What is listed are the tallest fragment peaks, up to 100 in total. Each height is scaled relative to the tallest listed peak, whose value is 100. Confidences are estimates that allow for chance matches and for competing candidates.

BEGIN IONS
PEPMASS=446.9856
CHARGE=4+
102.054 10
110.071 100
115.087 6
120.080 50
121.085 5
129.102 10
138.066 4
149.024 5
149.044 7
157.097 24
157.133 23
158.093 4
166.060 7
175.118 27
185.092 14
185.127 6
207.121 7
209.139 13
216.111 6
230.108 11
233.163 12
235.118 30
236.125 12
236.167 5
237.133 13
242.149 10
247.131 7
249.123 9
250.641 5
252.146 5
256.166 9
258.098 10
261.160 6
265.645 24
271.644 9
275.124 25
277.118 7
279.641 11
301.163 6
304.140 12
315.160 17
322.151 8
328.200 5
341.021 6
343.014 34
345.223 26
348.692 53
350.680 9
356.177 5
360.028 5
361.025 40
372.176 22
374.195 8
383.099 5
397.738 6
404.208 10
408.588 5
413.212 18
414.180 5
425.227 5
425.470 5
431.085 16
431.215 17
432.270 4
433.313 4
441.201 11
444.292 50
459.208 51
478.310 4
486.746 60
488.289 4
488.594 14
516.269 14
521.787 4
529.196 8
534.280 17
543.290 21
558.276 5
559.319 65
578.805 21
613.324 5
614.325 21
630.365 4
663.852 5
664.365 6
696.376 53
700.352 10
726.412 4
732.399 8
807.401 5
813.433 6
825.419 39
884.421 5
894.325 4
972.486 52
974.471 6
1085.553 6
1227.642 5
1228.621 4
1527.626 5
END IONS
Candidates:
1. SPHHVAAIFEHDVGIR (prob. 99%)
Modifications: none
Formula: C80H121N25O22
Mass error: +0.8 ppm
Intensity explained: 76%
Bond coverage: 14 of 15
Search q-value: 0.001
Residues the ladder does not order: G14-I15
Ion assignments: 102.054 imm. E; 110.071 imm. H; 120.080 imm. F; 121.085 imm. F+i; 157.097 a2; 157.133 int. AI-28; 158.093 y1-17; 175.118 y1; 185.092 b2; 185.127 int. AI; 207.121 int. PH-28; 209.139 int. HV-28; 230.108 b4^2; 233.163 int. IF-28; 235.118 int. PH; 237.133 int. HV; 242.149 int. VAA; 247.131 int. HH-28; 249.123 int. FE-28; 256.166 int. AAI; 261.160 int. IF; 275.124 int. HH; 277.118 int. FE; 279.641 b5^2; 304.140 b3-18; 315.160 b6^2; 322.151 b3; 328.200 y3-17; 345.223 y3; 348.692 y6^2; 350.680 b7^2; 372.176 int. PHH; 374.195 int. HHV; 404.208 y7-18^2; 413.212 y7^2; 425.227 y15^4; 431.215 a4; 441.201 b4-18; 444.292 y4; 459.208 b4; 486.746 y8^2; 488.594 y13^3; 534.280 y14^3; 543.290 y9^2; 558.276 b5; 559.319 y5; 578.805 y10^2; 614.325 y11^2; 696.376 y6; 700.352 b7; 807.401 y7-18; 813.433 b8; 825.419 y7; 972.486 y8; 1227.642 y11

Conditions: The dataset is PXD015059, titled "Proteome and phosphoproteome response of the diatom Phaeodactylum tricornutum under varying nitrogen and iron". Conditions of this sample: organism: Phaeodactylum tricornutum; material: cells. Protease for the digest: trypsin. Instrument of acquisition: LTQ Orbitrap Velos.